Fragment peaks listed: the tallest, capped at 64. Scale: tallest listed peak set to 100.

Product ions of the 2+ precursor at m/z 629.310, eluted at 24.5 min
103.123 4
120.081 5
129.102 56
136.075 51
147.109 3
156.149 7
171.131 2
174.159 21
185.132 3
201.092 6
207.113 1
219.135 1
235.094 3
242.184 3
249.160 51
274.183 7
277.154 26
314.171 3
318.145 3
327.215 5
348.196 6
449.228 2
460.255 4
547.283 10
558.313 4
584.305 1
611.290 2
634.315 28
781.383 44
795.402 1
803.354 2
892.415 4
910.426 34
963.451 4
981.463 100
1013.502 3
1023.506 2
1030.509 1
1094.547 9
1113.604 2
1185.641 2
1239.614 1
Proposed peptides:
1) YLAEFSSGEVR	high
PTMs: none
Molecular formula: C56H84N14O19
Share of listed intensity explained: 72%
Bond coverage: 7 of 10
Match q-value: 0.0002
Observed mass: 1256.605 Da
Residues whose order the peaks leave open: G8-R11
Marked peaks:
120.081,immonium F
136.075,immonium Y
249.160,a2
277.154,b2
314.171,int LAE
348.196,b3
460.255,y4
547.283,y5
634.315,y6
781.383,y7
892.415,y8-H2O
910.426,y8
963.451,y9-H2O
981.463,y9
1094.547,y10

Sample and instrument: Digested with trypsin.